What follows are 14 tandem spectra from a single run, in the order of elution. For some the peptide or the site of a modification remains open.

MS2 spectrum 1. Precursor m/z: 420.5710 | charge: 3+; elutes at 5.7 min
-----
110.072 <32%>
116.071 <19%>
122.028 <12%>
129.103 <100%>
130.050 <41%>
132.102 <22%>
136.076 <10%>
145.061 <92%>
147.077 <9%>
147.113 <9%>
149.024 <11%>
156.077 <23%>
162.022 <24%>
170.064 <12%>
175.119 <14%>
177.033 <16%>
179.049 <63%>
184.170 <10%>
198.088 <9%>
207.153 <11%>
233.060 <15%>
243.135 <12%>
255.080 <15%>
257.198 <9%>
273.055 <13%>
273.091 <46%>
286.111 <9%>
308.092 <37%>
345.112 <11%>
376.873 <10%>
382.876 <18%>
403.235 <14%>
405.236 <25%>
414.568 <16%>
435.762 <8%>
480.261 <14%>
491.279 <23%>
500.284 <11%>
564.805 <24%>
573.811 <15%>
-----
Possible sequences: no peptide assigned
Neutral mass: 1258.691 Da

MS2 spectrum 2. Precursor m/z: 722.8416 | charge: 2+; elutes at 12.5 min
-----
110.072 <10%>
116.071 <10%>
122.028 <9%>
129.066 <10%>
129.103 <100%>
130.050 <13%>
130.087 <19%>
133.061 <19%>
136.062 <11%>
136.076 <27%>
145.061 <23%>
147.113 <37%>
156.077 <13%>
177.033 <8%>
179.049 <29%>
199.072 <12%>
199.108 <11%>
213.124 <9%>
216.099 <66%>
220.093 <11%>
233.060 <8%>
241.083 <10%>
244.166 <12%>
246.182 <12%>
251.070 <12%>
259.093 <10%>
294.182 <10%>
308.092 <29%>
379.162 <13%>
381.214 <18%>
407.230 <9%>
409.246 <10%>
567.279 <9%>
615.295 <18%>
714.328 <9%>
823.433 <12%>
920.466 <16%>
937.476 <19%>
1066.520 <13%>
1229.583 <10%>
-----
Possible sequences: {"TNYENGKNDYVK": "99%"}
PTMs: none
Precursor error: +3.9 ppm
Protein match: Glutathione S-transferase P 1 (Gstp1, P19157)
Neutral mass: 1443.669 Da
Marked peaks: 129.10: y1-H2O | 130.09: y1-NH3 | 136.08: imm(Y) | 147.11: y1 | 199.07: b2-NH3 | 216.10: b2 | 246.18: y2 | 379.16: b3 | 409.25: y3 | 615.30: y10 2+ | 714.33: parent-NH3 2+ | 823.43: y7 | 937.48: y8 | 1066.52: y9 | 1229.58: y10

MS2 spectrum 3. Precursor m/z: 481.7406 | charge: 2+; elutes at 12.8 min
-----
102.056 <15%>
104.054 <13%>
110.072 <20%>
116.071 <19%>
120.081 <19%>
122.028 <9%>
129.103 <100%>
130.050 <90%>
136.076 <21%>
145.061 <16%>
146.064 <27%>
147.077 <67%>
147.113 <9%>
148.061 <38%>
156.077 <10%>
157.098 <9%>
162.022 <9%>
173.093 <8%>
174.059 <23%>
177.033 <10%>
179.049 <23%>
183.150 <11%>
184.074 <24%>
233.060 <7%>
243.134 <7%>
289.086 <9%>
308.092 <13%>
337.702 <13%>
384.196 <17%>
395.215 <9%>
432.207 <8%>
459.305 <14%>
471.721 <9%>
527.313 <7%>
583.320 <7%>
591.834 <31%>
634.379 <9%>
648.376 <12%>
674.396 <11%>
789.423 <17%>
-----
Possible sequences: {"[Acetyl]-MDSQGRKV": "90%"}
PTMs: acetylation on the N-terminus
Precursor error: +1.6 ppm
Neutral mass: 961.467 Da
Marked peaks: 104.05: imm(M) | 146.06: a1 | 174.06: b1 | 289.09: b2 | 337.70: y6 2+ | 395.22: y7 2+ | 459.31: y4 | 674.40: y6 | 789.42: y7

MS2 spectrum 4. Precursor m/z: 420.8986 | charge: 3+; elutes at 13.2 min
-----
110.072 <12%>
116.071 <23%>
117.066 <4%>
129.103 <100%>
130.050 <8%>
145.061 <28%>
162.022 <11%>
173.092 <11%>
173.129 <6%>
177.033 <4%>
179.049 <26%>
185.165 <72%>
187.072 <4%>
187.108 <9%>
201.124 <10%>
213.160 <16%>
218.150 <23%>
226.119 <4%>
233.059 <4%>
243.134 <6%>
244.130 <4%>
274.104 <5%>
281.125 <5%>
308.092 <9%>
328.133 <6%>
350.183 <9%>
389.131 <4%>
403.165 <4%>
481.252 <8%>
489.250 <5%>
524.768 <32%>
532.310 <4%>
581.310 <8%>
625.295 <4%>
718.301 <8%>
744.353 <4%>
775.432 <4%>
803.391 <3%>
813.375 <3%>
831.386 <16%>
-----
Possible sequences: {"VLSGEDKSNIKA": "99%"}
PTMs: none
Precursor error: +1.5 ppm
Neutral mass: 1259.674 Da
Marked peaks: 185.17: a2 | 201.12: y2-NH3 | 213.16: b2 | 218.15: y2 | 274.10: int SGE | 350.18: y10 3+ | 389.13: int SGED | 481.25: y9 2+ | 524.77: y10 2+ | 532.31: y5 | 581.31: y11 2+ | 775.43: y7

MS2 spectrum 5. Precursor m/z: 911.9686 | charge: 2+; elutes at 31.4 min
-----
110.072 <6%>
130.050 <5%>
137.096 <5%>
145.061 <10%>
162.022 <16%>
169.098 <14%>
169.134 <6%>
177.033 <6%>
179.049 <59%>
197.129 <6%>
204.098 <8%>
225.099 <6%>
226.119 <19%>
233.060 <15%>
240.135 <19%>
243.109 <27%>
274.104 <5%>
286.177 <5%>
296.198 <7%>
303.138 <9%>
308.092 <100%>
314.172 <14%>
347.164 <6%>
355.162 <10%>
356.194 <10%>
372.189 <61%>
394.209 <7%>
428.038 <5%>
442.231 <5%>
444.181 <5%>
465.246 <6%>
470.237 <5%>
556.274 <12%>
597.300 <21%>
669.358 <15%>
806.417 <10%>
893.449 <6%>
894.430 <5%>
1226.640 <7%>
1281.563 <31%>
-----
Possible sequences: {"PVVLTSGTGSQAQPQPAAN": "90%"}
PTMs: none
Precursor error: +0.3 ppm
Protein match: Pumilio homolog 1 (Pum1, Q80U78)
Neutral mass: 1821.923 Da
Marked peaks: 169.13: a2 | 197.13: b2 | 204.10: y2 | 240.14: int PAA | 296.20: b3 | 355.16: y4-NH3 | 372.19: y4 | 394.21: int PQPA | 465.25: int PQPAA | 597.30: y6 | 1226.64: b13

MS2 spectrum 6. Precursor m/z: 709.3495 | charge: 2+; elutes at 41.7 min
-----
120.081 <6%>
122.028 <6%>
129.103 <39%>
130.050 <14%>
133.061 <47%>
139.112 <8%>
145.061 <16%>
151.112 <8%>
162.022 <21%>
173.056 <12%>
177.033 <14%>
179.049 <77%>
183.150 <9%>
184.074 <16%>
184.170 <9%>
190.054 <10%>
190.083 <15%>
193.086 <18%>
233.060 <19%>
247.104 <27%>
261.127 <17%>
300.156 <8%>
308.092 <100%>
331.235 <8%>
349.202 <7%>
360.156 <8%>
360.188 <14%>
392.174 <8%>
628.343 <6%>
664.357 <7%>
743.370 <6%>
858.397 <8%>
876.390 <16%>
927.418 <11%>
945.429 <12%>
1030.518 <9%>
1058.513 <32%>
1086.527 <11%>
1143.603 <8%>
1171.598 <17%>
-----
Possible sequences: {"RTEGAIDDSLIGGN": "99%"}
PTMs: none
Precursor error: -0.0 ppm
Protein match: Translationally-controlled tumor protein (Tpt1, P63028)
Neutral mass: 1416.684 Da
Marked peaks: 133.06: y1 | 173.06: y2-NH3 | 190.08: y2 | 247.10: y3 | 300.16: int AID | 360.19: y4 | 628.34: b6 | 743.37: b7 | 858.40: b8 | 927.42: b9-H2O | 945.43: b9 | 1030.52: a10 | 1058.51: b10 | 1143.60: a11 | 1171.60: b11

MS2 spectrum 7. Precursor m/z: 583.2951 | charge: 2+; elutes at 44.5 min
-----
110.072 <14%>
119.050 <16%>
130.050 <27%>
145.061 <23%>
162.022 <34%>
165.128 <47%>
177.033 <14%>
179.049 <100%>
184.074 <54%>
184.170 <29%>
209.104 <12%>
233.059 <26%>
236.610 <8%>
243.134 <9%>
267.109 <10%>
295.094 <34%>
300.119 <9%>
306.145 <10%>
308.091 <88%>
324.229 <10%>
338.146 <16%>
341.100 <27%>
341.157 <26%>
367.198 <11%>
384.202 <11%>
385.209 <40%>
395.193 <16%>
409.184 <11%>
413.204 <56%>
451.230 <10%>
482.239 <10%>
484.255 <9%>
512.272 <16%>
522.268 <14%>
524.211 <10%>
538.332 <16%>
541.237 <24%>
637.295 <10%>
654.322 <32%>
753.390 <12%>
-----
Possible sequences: {"[Gln->pyro-Glu]-QSTLVIAEHAN": "99%"}
PTMs: cyclisation to pyroglutamate on the N-terminus
Precursor error: -1.6 ppm
Protein match: Electron transfer flavoprotein subunit alpha, mitochondrial (Etfa, Q99LC5)
Neutral mass: 1164.576 Da
Marked peaks: 110.07: imm(H) | 300.12: b3 | 338.15: int AEH | 341.16: y3 | 385.21: a4 | 395.19: b4-H2O | 409.18: int AEHA | 413.20: b4 | 451.23: int IAEH | 512.27: b5 | 524.21: y5-NH3 | 541.24: y5 | 637.30: y6-NH3 | 654.32: y6 | 753.39: y7

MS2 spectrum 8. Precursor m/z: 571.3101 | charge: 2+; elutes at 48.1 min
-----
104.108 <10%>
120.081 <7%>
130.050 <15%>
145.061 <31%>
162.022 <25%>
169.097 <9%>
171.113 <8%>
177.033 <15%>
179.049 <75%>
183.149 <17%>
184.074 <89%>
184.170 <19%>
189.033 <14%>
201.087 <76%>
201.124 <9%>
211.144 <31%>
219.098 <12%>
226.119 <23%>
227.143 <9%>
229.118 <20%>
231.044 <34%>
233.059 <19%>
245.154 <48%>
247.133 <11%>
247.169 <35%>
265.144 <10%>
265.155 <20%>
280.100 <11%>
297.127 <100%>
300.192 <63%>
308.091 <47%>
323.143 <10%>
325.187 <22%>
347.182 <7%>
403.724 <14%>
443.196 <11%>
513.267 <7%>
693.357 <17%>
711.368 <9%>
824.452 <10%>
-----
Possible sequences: {"PQVSTPTLVEA": "99%"}
PTMs: none
Precursor error: +2.6 ppm
Protein match: Albumin (Alb, P07724)
Neutral mass: 1140.606 Da
Marked peaks: 201.09: y2-H2O | 219.10: y2 | 226.12: b2 | 325.19: b3 | 513.27: b5 | 693.36: b7-H2O | 711.37: b7 | 824.45: b8

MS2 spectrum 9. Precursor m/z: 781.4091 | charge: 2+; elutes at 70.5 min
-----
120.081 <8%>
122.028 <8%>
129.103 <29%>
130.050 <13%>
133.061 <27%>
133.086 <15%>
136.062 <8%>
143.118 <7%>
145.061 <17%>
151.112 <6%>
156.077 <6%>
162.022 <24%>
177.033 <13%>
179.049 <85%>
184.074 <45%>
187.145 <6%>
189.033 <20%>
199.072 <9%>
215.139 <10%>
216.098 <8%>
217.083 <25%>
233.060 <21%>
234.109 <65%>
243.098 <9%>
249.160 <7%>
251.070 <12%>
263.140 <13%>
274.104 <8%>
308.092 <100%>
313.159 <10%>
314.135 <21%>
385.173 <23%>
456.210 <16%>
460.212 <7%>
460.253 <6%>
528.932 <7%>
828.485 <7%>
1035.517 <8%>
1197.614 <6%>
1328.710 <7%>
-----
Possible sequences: {"GIKSVTELNGDTITN": "60%"}
Neutral mass: 1560.804 Da
Marked peaks: 133.06: y1 | 143.12: a2 | 216.10: y2-H2O | 217.08: y2-NH3 | 234.11: y2 | 274.10: int GDT | 828.49: b8 | 1197.61: b12-H2O | 1328.71: b13

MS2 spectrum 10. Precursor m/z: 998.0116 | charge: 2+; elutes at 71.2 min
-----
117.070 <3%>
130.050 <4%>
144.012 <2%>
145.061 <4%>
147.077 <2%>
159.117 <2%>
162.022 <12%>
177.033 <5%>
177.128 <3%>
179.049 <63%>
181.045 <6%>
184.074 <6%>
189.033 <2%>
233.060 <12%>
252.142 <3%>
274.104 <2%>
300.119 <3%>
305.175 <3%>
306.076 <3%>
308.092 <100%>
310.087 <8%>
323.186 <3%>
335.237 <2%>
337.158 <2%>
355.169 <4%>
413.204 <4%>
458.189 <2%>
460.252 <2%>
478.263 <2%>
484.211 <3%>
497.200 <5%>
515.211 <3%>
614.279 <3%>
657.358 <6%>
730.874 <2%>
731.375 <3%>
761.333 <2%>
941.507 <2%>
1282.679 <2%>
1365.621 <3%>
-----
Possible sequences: {"[Acetyl]-AADGTGVVGGGAVGGGLPKDGLQ": "90%"}
PTMs: acetylation on the N-terminus
Precursor error: +0.9 ppm
Neutral mass: 1994.009 Da
Marked peaks: 130.05: y1-NH3 | 147.08: y1 | 300.12: b3 | 458.19: b5 | 497.20: b6-H2O | 515.21: b6 | 614.28: b7 | 657.36: y6 | 941.51: y10 | 1282.68: y15

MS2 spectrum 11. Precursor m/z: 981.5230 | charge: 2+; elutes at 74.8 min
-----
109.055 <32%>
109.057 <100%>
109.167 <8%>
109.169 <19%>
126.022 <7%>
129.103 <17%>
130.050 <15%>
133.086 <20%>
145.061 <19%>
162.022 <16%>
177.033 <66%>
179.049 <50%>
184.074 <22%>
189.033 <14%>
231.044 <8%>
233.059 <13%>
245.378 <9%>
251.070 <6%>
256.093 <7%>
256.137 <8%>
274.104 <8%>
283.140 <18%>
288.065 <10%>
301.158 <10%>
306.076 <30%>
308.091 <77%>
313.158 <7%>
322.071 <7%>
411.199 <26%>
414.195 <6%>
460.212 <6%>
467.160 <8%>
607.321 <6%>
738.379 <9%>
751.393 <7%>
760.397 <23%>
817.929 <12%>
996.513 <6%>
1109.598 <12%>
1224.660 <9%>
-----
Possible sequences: {"VDLPGQQPVSEQAQQKLP": "60%"}
Neutral mass: 1961.031 Da
Marked peaks: 738.38: b7 | 760.40: y14-H2O 2+ | 817.93: y15 2+ | 1109.60: y10-H2O | 1224.66: y11

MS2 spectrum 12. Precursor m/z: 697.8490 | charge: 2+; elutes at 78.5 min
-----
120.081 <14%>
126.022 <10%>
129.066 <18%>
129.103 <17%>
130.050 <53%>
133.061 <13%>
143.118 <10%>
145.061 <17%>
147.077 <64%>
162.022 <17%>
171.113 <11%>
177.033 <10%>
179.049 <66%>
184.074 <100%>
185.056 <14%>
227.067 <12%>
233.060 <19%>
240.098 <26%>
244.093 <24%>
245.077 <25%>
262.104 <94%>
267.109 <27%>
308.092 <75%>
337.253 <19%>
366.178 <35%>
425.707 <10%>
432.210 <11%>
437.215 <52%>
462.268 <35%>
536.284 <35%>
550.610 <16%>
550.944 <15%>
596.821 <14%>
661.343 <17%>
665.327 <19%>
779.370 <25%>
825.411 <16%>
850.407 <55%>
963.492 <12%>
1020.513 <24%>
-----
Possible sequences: {"[Acetyl]-SHVAVENALGLDQ": "99%"}
PTMs: acetylation on the N-terminus
Precursor error: -0.2 ppm
Protein match: ATP-dependent RNA helicase DDX3X (Ddx3x, Q62167)
Neutral mass: 1393.683 Da
Marked peaks: 129.07: y1-H2O | 130.05: b1 | 143.12: int VA-CO | 147.08: y1 | 171.11: int VA | 244.09: y2-H2O | 245.08: y2-NH3 | 262.10: y2 | 267.11: b2 | 366.18: b3 | 425.71: b8 2+ | 432.21: y4 | 437.22: b4 | 536.28: b5 | 665.33: b6 | 779.37: b7 | 850.41: b8 | 963.49: b9 | 1020.51: b10

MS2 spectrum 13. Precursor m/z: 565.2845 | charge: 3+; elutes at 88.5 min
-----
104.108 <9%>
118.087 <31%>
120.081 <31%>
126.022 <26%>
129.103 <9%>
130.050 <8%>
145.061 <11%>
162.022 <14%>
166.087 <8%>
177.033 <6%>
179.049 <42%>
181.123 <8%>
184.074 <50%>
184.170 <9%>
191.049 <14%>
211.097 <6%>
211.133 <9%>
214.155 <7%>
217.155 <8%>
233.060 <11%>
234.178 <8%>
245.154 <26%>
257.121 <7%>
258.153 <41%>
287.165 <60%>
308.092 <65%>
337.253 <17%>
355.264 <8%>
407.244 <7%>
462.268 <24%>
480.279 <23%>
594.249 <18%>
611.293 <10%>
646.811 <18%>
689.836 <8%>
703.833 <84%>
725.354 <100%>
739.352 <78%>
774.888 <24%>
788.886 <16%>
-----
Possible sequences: {"FDRDNNRVGFANAVV": "90%"}
PTMs: none
Precursor error: -0.9 ppm
Protein match: Cathepsin D (Ctsd, P18242)
Neutral mass: 1692.832 Da
Marked peaks: 118.09: y1 | 120.08: imm(F) | 217.16: y2 | 611.29: b10 2+ | 646.81: b11 2+ | 703.83: b12 2+ | 739.35: b13 2+ | 788.89: b14 2+

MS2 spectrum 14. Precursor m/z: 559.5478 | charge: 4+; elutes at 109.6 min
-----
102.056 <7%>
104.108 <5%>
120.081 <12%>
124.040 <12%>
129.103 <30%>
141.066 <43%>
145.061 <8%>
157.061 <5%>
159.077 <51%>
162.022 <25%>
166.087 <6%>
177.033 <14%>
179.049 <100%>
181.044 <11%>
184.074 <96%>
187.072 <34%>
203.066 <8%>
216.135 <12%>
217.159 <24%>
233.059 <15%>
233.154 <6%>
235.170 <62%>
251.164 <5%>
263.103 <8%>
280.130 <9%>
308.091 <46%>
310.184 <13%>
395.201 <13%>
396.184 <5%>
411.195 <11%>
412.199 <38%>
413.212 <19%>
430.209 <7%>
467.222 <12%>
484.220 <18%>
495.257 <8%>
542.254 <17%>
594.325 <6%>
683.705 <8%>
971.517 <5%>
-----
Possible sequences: {"GESDDSILRLAKADGIVSKNF": "90%"}
PTMs: none
Precursor error: +3.5 ppm
Protein match: Small ribosomal subunit protein eS21 (Rps21, Q9CQR2)
Neutral mass: 2234.162 Da
Marked peaks: 102.06: imm(E) | 120.08: imm(F) | 159.08: a2 | 166.09: y1 | 187.07: b2 | 263.10: y2-NH3 | 280.13: y2 | 495.26: y4 | 594.33: y5 | 683.71: y19 3+

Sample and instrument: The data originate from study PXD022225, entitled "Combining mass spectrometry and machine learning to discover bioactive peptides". Sample origin: Mus musculus. Sample details: material: liver; strain: C57BL/KS; genotype: Lepr db/+; health: lean control; time: age 15 weeks. Proteolytic digestion was not part of the sample preparation. The fragments were produced by HCD.